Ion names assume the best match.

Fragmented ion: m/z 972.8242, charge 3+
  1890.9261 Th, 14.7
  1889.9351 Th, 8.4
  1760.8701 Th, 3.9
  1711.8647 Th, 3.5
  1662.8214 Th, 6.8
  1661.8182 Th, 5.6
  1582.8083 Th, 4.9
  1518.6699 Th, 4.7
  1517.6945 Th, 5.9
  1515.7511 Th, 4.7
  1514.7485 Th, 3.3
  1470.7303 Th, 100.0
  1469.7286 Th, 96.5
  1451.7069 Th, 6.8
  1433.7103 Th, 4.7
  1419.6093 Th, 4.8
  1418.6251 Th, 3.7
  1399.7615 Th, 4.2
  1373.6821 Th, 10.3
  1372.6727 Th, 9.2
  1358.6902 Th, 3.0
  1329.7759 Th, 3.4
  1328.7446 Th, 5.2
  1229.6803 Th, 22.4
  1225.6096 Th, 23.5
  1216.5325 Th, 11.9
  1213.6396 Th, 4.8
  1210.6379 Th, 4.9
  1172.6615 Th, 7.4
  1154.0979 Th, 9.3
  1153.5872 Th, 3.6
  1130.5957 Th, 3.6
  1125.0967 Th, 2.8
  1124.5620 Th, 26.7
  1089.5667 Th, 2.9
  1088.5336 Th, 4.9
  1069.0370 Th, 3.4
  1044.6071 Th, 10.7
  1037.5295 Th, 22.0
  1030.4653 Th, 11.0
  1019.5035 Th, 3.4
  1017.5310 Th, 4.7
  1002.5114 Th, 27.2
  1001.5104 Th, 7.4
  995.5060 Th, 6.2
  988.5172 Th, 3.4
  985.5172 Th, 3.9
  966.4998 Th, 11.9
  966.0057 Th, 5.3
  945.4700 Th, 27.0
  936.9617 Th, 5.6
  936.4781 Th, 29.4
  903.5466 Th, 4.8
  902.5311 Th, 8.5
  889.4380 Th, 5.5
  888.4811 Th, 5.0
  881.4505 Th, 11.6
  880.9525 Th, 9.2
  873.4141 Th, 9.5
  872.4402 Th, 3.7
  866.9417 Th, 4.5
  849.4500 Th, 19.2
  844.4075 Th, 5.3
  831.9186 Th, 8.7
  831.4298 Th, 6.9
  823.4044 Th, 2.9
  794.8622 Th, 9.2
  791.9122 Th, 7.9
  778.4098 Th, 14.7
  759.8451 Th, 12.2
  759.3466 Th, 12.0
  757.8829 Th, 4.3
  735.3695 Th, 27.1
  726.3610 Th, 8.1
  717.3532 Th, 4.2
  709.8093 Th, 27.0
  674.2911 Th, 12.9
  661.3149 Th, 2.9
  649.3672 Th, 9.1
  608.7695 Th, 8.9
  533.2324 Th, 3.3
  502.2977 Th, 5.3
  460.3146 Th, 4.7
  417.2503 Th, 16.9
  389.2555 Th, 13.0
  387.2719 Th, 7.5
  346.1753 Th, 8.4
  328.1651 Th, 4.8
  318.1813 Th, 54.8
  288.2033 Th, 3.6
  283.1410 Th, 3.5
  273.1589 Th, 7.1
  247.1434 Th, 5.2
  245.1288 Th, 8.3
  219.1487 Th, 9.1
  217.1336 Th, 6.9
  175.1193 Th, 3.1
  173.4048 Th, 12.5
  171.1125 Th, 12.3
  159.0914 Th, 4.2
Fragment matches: {"460.3146": "y4", "902.5311": "y9", "1044.6071": "y11 +AA", "1172.6615": "y12 +Q", "1229.6803": "y13 +G", "1328.7446": "y14 +V", "1030.4653": "b10", "1216.5325": "b11 +W", "1418.6251": "b13 +MA", "1517.6945": "b14 +V", "159.0914": "immonium W"}
Putative peptide: VPSQAEMTDAWMAVAVGQAAASNAVTIVK
Confidence: good, 90%
Other candidates: none
Mass error: -0.5 ppm | Backbone bonds with an ion: 10 of 28 | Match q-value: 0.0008 | Organism: Ferrimicrobium acidiphilum | Measured neutral mass: 2915.451 Da

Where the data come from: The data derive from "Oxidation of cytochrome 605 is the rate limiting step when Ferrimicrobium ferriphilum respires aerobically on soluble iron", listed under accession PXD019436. The sample derives from Ferrimicrobium acidiphilum DSM 19497. Sample conditions: strain: DSM 19497; material: cells. Cleaved with trypsin. Fragmentation by HCD; spectra measured on Orbitrap Fusion.